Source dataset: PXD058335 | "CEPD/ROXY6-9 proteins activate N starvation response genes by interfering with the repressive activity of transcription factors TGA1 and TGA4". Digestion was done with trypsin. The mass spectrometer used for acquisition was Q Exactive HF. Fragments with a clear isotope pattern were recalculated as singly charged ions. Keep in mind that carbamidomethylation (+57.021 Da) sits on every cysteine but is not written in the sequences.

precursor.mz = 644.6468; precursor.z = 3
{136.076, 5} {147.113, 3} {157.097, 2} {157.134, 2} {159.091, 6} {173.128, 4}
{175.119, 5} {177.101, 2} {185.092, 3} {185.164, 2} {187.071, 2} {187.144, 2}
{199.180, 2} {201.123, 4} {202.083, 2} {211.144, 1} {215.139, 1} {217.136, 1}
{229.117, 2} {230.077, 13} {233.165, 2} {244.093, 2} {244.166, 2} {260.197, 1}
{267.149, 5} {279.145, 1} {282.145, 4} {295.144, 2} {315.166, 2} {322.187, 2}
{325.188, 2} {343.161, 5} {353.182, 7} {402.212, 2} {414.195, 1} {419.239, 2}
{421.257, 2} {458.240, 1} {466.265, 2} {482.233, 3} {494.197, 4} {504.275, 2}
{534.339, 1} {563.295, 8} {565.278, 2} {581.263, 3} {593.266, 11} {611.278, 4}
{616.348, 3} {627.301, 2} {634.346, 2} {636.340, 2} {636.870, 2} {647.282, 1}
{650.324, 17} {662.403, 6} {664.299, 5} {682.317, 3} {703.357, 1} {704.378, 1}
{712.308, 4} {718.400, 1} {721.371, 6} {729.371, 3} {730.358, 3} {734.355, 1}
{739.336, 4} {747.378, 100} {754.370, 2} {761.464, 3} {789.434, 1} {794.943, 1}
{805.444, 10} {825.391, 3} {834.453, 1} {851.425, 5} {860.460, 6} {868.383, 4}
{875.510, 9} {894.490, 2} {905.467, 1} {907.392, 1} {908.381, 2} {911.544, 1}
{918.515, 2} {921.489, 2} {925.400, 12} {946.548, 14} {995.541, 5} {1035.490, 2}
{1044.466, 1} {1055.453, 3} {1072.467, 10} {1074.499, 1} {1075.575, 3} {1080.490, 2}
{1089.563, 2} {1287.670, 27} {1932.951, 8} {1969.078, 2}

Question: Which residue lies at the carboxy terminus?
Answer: That is arginine (R).

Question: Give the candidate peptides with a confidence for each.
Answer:
* EPGNNVAGEGFLPSGSPFR, probability 0.99

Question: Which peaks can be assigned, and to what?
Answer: 157.097 (internal-PS-28), 175.119 (y(1)), 185.092 (internal-PS), 187.071 (internal-GE), 211.144 (internal-LP), 244.093 (internal-GEG), 322.187 (y(2)), 402.212 (y(3)-17), 419.239 (y(3)), 482.233 (internal-PGNNV), 494.197 (b(5)-18), 563.295 (y(5)), 593.266 (b(6)-18), 611.278 (b(6)), 650.324 (y(6)), 664.299 (b(7)-18), 682.317 (b(7)), 729.371 (y(7)-18), 730.358 (y(7)-17), 739.336 (b(8)), 747.378 (y(7)), 860.460 (y(8)), 868.383 (b(9)), 907.392 (b(10)-18), 908.381 (b(10)-17), 925.400 (b(10)), 1044.466 (a(11)), 1072.467 (b(11))

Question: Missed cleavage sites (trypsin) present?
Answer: None.

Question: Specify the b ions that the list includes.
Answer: b6, b7, b8, b9, b10 and b11.

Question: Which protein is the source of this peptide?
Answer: Chromatin structure-remodeling complex protein SYD (SYD, F4IHS2), residues 262 to 280 (shared; other genes: 3).